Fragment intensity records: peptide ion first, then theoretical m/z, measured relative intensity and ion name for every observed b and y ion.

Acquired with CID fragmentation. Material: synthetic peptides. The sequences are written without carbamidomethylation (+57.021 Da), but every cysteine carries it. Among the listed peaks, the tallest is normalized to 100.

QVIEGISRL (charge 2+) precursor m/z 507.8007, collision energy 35
Mz 228.134 Int 12 "b2"
Mz 244.663 Int 3 "y4^2+"
Mz 273.174 Int 1 "y5^2+"
Mz 288.203 Int 10 "y2"
Mz 337.695 Int 2 "y6^2+"
Mz 341.218 Int 8 "b3"
Mz 375.235 Int 74 "y3"
Mz 394.237 Int 21 "y7^2+"
Mz 442.253 Int 100 "b8^2+"
Mz 470.261 Int 37 "b4"
Mz 488.319 Int 13 "y4"
Mz 527.282 Int 1 "b5"
Mz 545.341 Int 65 "y5"
Mz 640.366 Int 8 "b6"
Mz 674.383 Int 48 "y6"
Mz 727.398 Int 1 "b7"
Mz 787.467 Int 48 "y7"
Mz 883.500 Int 11 "b8"
Mz 886.536 Int 13 "y8"

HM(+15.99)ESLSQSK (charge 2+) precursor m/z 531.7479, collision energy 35
Mz 234.145 Int 21 "y2"
Mz 285.102 Int 36 "b2"
Mz 351.150 Int 6 "b6^2+"
Mz 362.203 Int 5 "y3"
Mz 414.144 Int 17 "b3"
Mz 415.179 Int 20 "b7^2+"
Mz 449.235 Int 36 "y4"
Mz 458.695 Int 8 "b8^2+"
Mz 463.218 Int 7 "y8^2+"
Mz 501.176 Int 34 "b4"
Mz 562.320 Int 11 "y5"
Mz 614.260 Int 20 "b5"
Mz 649.352 Int 24 "y6"
Mz 701.292 Int 6 "b6"
Mz 778.394 Int 100 "y7"
Mz 829.351 Int 56 "b7"
Mz 916.383 Int 17 "b8"
Mz 925.430 Int 57 "y8"

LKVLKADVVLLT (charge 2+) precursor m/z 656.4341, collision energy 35
Mz 233.150 Int 3 "y2"
Mz 242.186 Int 3 "b2"
Mz 327.239 Int 1 "b6^2+"
Mz 341.255 Int 2 "b3"
Mz 346.234 Int 1 "y3"
Mz 434.287 Int 1 "b8^2+"
Mz 445.302 Int 2 "y4"
Mz 454.339 Int 8 "b4"
Mz 483.821 Int 3 "b9^2+"
Mz 486.310 Int 1 "y9^2+"
Mz 535.845 Int 1 "y10^2+"
Mz 540.363 Int 25 "b10^2+"
Mz 544.370 Int 1 "y5"
Mz 582.434 Int 17 "b5"
Mz 596.905 Int 100 "b11^2+"
Mz 599.892 Int 4 "y11^2+"
Mz 659.397 Int 1 "y6"
Mz 768.498 Int 3 "b7"
Mz 858.529 Int 2 "y8"
Mz 867.566 Int 5 "b8"
Mz 966.635 Int 8 "b9"
Mz 971.614 Int 3 "y9"
Mz 1070.682 Int 6 "y10"
Mz 1079.719 Int 13 "b10"
Mz 1192.803 Int 1 "b11"
Mz 1198.777 Int 1 "y11"

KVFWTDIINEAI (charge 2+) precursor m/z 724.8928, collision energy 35
Mz 203.139 Int 1 "y2"
Mz 228.171 Int 1 "b2"
Mz 332.182 Int 2 "y3"
Mz 375.239 Int 6 "b3"
Mz 389.200 Int 1 "b6^2+"
Mz 446.225 Int 9 "y4"
Mz 502.284 Int 1 "b8^2+"
Mz 559.306 Int 14 "b9^2+"
Mz 559.309 Int 14 "y5"
Mz 561.318 Int 13 "b4"
Mz 623.827 Int 59 "b10^2+"
Mz 659.346 Int 100 "b11^2+"
Mz 662.366 Int 9 "b5"
Mz 672.393 Int 5 "y6"
Mz 777.393 Int 5 "b6"
Mz 787.420 Int 3 "y7"
Mz 888.467 Int 7 "y8"
Mz 890.477 Int 28 "b7"
Mz 1003.561 Int 51 "b8"
Mz 1074.547 Int 9 "y9"
Mz 1117.604 Int 9 "b9"
Mz 1221.615 Int 4 "y10"
Mz 1246.647 Int 19 "b10"
Mz 1317.684 Int 5 "b11"
Mz 1320.683 Int 1 "y11"

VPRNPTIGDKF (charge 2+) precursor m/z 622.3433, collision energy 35
Mz 197.128 Int 1 "b2"
Mz 290.160 Int 1 "y5^2+"
Mz 294.181 Int 25 "y2"
Mz 333.190 Int 1 "b6^2+"
Mz 353.230 Int 5 "b3"
Mz 389.211 Int 2 "y7^2+"
Mz 389.732 Int 2 "b7^2+"
Mz 409.208 Int 5 "y3"
Mz 418.243 Int 1 "b8^2+"
Mz 446.232 Int 1 "y8^2+"
Mz 466.230 Int 26 "y4"
Mz 467.272 Int 27 "b4"
Mz 475.756 Int 22 "b9^2+"
Mz 524.283 Int 7 "y9^2+"
Mz 539.804 Int 73 "b10^2+"
Mz 564.325 Int 9 "b5"
Mz 572.809 Int 36 "y10^2+"
Mz 579.314 Int 16 "y5"
Mz 665.373 Int 21 "b6"
Mz 680.361 Int 3 "y6"
Mz 777.414 Int 11 "y7"
Mz 778.457 Int 89 "b7"
Mz 835.478 Int 25 "b8"
Mz 891.457 Int 5 "y8"
Mz 950.505 Int 100 "b9"
Mz 1047.558 Int 2 "y9"
Mz 1078.600 Int 3 "b10"
Mz 1144.611 Int 1 "y10"

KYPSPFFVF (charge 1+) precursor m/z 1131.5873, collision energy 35
Mz 412.223 Int 2 "y3"
Mz 476.250 Int 4 "b4"
Mz 559.292 Int 1 "y4"
Mz 656.344 Int 47 "y5"
Mz 720.372 Int 5 "b6"
Mz 743.376 Int 7 "y6"
Mz 840.429 Int 100 "y7"
Mz 867.440 Int 24 "b7"
Mz 966.508 Int 99 "b8"
Mz 1003.492 Int 59 "y8"

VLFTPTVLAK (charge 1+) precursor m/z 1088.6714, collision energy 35
Mz 331.234 Int 5 "y3"
Mz 360.228 Int 2 "b3"
Mz 430.302 Int 8 "y4"
Mz 461.276 Int 18 "b4"
Mz 531.350 Int 2 "y5"
Mz 558.329 Int 3 "b5"
Mz 628.403 Int 100 "y6"
Mz 659.376 Int 10 "b6"
Mz 729.451 Int 29 "y7"
Mz 758.445 Int 20 "b7"
Mz 871.529 Int 15 "b8"
Mz 876.519 Int 34 "y8"
Mz 942.566 Int 18 "b9"
Mz 989.603 Int 4 "y9"

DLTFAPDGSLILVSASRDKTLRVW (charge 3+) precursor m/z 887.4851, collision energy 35
Mz 287.179 Int 1 "y4^2+"
Mz 304.166 Int 1 "y2"
Mz 330.166 Int 3 "b3"
Mz 337.703 Int 1 "y5^2+"
Mz 401.750 Int 1 "y6^2+"
Mz 459.264 Int 7 "y7^2+"
Mz 460.267 Int 2 "y3"
Mz 477.234 Int 1 "b4"
Mz 548.271 Int 12 "b5"
Mz 573.351 Int 1 "y4"
Mz 616.349 Int 1 "y10^2+"
Mz 645.324 Int 1 "b6"
Mz 659.865 Int 1 "y11^2+"
Mz 674.398 Int 1 "y5"
Mz 709.399 Int 1 "y12^2+"
Mz 760.351 Int 1 "b7"
Mz 802.493 Int 2 "y6"
Mz 817.373 Int 1 "b8"
Mz 822.483 Int 1 "y14^2+"
Mz 872.467 Int 1 "b17^2+"
Mz 879.025 Int 1 "y15^2+"
Mz 904.405 Int 1 "b9"
Mz 917.520 Int 1 "y7"
Mz 951.052 Int 4 "y17^2+"
Mz 994.028 Int 1 "b19^2+"
Mz 1008.565 Int 1 "y18^2+"
Mz 1044.552 Int 1 "b20^2+"
Mz 1057.092 Int 100 "y19^2+"
Mz 1073.621 Int 1 "y8"
Mz 1092.610 Int 51 "y20^2+"
Mz 1101.094 Int 1 "b21^2+"
Mz 1130.573 Int 1 "b11"
Mz 1160.653 Int 1 "y9"
Mz 1166.145 Int 27 "y21^2+"
Mz 1179.145 Int 1 "b22^2+"
Mz 1243.657 Int 1 "b12"
Mz 1318.723 Int 1 "y11"
Mz 1342.725 Int 1 "b13"
Mz 1417.791 Int 1 "y12"
Mz 1429.757 Int 1 "b14"
Mz 1530.875 Int 1 "y13"
Mz 1643.959 Int 1 "y14"
Mz 1858.954 Int 1 "b18"

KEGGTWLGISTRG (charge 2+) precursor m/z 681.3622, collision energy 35
Mz 232.140 Int 1 "y2"
Mz 258.145 Int 6 "b2"
Mz 315.166 Int 3 "b3"
Mz 330.161 Int 2 "b6^2+"
Mz 333.188 Int 5 "y3"
Mz 352.208 Int 1 "y7^2+"
Mz 372.188 Int 4 "b4"
Mz 386.703 Int 1 "b7^2+"
Mz 415.214 Int 1 "b8^2+"
Mz 420.220 Int 41 "y4"
Mz 445.248 Int 4 "y8^2+"
Mz 473.235 Int 9 "b5"
Mz 515.272 Int 4 "b10^2+"
Mz 524.283 Int 2 "y10^2+"
Mz 533.304 Int 12 "y5"
Mz 565.796 Int 2 "b11^2+"
Mz 590.326 Int 100 "y6"
Mz 617.315 Int 13 "y12^2+"
Mz 643.846 Int 68 "b12^2+"
Mz 659.315 Int 14 "b6"
Mz 703.410 Int 49 "y7"
Mz 772.399 Int 25 "b7"
Mz 829.420 Int 8 "b8"
Mz 889.489 Int 43 "y8"
Mz 942.504 Int 25 "b9"
Mz 990.537 Int 17 "y9"
Mz 1029.536 Int 8 "b10"
Mz 1047.558 Int 13 "y10"
Mz 1104.580 Int 79 "y11"
Mz 1130.584 Int 1 "b11"
Mz 1233.622 Int 68 "y12"

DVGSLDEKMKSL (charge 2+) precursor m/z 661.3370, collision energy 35
Mz 215.103 Int 10 "b2"
Mz 219.134 Int 8 "y2"
Mz 272.124 Int 8 "b3"
Mz 347.229 Int 10 "y3"
Mz 359.156 Int 10 "b4"
Mz 368.207 Int 1 "y6^2+"
Mz 472.240 Int 7 "b5"
Mz 478.269 Int 8 "y4"
Mz 482.263 Int 4 "y8^2+"
Mz 525.779 Int 15 "y9^2+"
Mz 552.274 Int 14 "b10^2+"
Mz 554.289 Int 100 "y10^2+"
Mz 587.267 Int 25 "b6"
Mz 595.790 Int 91 "b11^2+"
Mz 603.824 Int 86 "y11^2+"
Mz 606.364 Int 18 "y5"
Mz 716.310 Int 9 "b7"
Mz 735.407 Int 30 "y6"
Mz 844.405 Int 8 "b8"
Mz 850.434 Int 39 "y7"
Mz 963.518 Int 24 "y8"
Mz 975.445 Int 40 "b9"
Mz 1050.550 Int 6 "y9"
Mz 1103.540 Int 35 "b10"
Mz 1107.571 Int 27 "y10"
Mz 1190.572 Int 1 "b11"

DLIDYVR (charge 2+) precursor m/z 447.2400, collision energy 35
Mz 175.119 Int 3 "y1"
Mz 229.118 Int 55 "b2"
Mz 274.187 Int 4 "y2"
Mz 333.184 Int 8 "y5^2+"
Mz 342.202 Int 27 "b3"
Mz 389.727 Int 1 "y6^2+"
Mz 437.251 Int 11 "y3"
Mz 457.229 Int 3 "b4"
Mz 552.278 Int 79 "y4"
Mz 620.293 Int 2 "b5"
Mz 665.362 Int 100 "y5"
Mz 719.361 Int 3 "b6"
Mz 778.446 Int 1 "y6"

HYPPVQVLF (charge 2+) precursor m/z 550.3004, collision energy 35
Mz 166.086 Int 2 "y1"
Mz 248.121 Int 1 "b4^2+"
Mz 279.170 Int 4 "y2"
Mz 297.655 Int 1 "b5^2+"
Mz 301.130 Int 1 "b2"
Mz 361.685 Int 3 "b6^2+"
Mz 378.239 Int 1 "y3"
Mz 398.182 Int 1 "b3"
Mz 411.219 Int 45 "b7^2+"
Mz 467.761 Int 100 "b8^2+"
Mz 495.235 Int 1 "b4"
Mz 506.297 Int 1 "y4"
Mz 594.303 Int 1 "b5"
Mz 605.366 Int 1 "y5"
Mz 702.419 Int 1 "y6"
Mz 722.362 Int 4 "b6"
Mz 799.471 Int 1 "y7"
Mz 821.430 Int 13 "b7"
Mz 934.515 Int 4 "b8"
Mz 962.535 Int 1 "y8"